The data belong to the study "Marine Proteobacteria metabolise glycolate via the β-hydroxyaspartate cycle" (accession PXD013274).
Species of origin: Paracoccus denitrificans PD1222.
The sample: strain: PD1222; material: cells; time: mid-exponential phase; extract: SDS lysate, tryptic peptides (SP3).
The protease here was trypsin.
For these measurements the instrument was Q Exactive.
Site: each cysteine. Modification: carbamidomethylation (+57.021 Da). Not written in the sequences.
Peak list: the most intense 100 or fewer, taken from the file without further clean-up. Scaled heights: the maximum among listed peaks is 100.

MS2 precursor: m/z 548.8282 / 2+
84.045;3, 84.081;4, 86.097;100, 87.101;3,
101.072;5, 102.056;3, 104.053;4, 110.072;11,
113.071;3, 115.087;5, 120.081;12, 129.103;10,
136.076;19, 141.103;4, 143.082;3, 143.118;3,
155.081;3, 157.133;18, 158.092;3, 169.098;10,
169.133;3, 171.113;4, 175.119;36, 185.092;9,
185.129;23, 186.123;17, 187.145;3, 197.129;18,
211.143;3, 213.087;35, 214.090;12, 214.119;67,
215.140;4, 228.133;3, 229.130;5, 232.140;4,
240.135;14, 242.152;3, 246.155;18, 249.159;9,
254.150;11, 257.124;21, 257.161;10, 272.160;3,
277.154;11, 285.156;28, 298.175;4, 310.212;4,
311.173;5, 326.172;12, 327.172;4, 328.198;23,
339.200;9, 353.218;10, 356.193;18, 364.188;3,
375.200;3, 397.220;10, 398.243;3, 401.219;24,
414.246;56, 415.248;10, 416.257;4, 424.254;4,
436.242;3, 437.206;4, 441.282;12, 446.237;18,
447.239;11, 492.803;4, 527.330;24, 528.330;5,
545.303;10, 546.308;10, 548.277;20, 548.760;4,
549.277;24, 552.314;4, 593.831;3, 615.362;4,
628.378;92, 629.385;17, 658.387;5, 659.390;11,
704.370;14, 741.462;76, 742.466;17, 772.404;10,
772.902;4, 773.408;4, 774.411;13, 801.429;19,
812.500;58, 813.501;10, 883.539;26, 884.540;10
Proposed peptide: GGVAALTLPAAR
Confidence: near certain
Modified residues: none
Chemical formula: C48H85N15O14
Theoretical neutral mass: 1095.6400 Da
Explained intensity: 65%
Backbone bonds with an ion: 8 of 11
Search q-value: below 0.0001
Protein's organism: Paracoccus denitrificans
Neutral mass: 1095.642 Da
Order not fixed by the main ion series: G1-V3, P9-A10
Peaks accounted for: 86.097 (L/I immonium) | 87.101 (L/I immonium isotope) | 115.087 (int AA-CO) | 141.103 (int PA-CO) | 143.082 (int AA) | 143.118 (int VA-CO) | 157.133 (int AL-CO) | 158.092 (y1-NH3) | 169.098 (int PA) | 171.113 (int VA) | 175.119 (y1) | 185.129 (int AL) | 186.123 (a3) | 187.145 (int LT-CO) | 197.129 (int LT-H2O) | 211.143 (int LP) | 214.119 (b3) | 215.140 (int LT) | 228.133 (int GVA) | 229.130 (y2-NH3) | 240.135 (int PAA) | 242.152 (int VAA) | 246.155 (y2) | 257.161 (a4) | 285.156 (b4) | 328.198 (a5) | 353.218 (int LPAA) | 356.193 (b5) | 397.220 (y4-NH3) | 398.243 (y8-NH3++) | 414.246 (y4) | 415.248 (y4 isotope) | 527.330 (y5) | 528.330 (y5 isotope) | 552.314 (b7-H2O) | 628.378 (y6) | 629.385 (y6 isotope) | 741.462 (y7) | 742.466 (y7 isotope) | 812.500 (y8) | 813.501 (y8 isotope) | 883.539 (y9) | 884.540 (y9 isotope)